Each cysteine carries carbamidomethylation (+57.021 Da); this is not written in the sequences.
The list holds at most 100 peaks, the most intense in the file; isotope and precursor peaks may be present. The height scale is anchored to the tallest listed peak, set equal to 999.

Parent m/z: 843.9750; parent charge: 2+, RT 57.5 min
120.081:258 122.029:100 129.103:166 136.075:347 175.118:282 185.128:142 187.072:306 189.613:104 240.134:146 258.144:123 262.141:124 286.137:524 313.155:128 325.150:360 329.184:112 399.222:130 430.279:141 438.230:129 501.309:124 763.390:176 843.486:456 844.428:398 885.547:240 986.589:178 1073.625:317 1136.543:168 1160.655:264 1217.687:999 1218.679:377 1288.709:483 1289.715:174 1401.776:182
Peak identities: y1+ 175.118; LA internal 185.128; b2+ 187.072; a3+ 258.144; b3+ 286.137; b4+ 399.222; y4+ 430.279; y5+ 501.309; y9+ 885.547; y10+ 986.589; y11+ 1073.625; y12+ 1160.655; y13+ 1217.687; y14+ 1288.709; y14+ isotope 1289.715; y15+ 1401.776
Peptide: EGVLAGSSTGTLLAAALR (very strong, 99%)
Modifications: none
Formula: C72H127N21O25
Precursor error: +2.5 ppm
Explained intensity: 57%
Observed mass: 1685.935 Da
Stretches of unproven order: E1-G2, G10-L13, A15-L17

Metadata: Proteins were cut into peptides with trypsin. Instrument = Q Exactive; fragmentation = HCD.